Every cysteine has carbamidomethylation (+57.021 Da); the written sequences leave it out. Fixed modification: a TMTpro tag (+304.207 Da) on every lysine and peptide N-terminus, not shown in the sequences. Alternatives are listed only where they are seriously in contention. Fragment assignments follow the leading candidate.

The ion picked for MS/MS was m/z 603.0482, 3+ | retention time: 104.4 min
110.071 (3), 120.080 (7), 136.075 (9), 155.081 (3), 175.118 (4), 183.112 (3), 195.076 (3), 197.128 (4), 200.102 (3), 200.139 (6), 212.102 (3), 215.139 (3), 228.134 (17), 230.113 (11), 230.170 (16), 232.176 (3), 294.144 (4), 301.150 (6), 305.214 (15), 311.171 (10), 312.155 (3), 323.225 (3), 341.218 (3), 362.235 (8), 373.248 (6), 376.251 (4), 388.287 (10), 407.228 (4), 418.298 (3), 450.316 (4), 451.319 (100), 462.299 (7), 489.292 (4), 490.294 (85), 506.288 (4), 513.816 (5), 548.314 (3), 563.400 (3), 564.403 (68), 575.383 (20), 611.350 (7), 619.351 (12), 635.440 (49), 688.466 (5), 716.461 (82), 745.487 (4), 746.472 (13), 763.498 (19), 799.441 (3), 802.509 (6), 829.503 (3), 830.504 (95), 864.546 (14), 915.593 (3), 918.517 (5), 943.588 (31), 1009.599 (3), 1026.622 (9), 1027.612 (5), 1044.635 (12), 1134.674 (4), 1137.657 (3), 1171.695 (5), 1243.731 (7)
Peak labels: 451.319 = y1; 564.403 = y2; 635.440 = y3; 763.498 = y4; 864.546 = y5; 362.235 = b1; 490.294 = b2; 716.461 = b4; 830.504 = b5; 943.588 = b6; 1044.635 = b7; 1243.731 = b9; 745.487 = y4-18; 746.472 = y4-17; 1026.622 = b7-18; 1027.612 = b7-17; 462.299 = a2; 575.383 = a3; 688.466 = a4; 802.509 = a5; 915.593 = a6; 197.128 = internal-LT-18; 200.102 = internal-QA; 200.139 = internal-LN-28; 212.102 = internal-TQ-18; 215.139 = internal-LT; 228.134 = internal-LN; 230.113 = internal-TQ; 301.150 = internal-TQA; 341.218 = internal-ILN; 305.214 = cleaved tag
Putative peptide: GQILNLTQALK (almost certain, 99%)
Mods: only the fixed ones | Molecular formula: C69[13C]14H145N17[15N]4O22 | Calculated monoisotopic mass: 1806.1224 Da | Share of listed intensity explained: 81% | Cleavages seen: 9 of 10 | From protein: Phosphatidylinositol 4-kinase type 2-alpha (Pi4k2a, Q2TBE6) | Location: 425-435 | Taxon: Mus musculus | Stretches of unproven order: none

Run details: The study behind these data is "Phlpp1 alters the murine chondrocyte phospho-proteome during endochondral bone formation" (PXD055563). Sample organism: Mus musculus. Experimental condition: material: chondrocytes; extract: total protein (unenriched); fraction: 09. The peptides result from digestion with trypsin. Acquired on Orbitrap Fusion Lumos.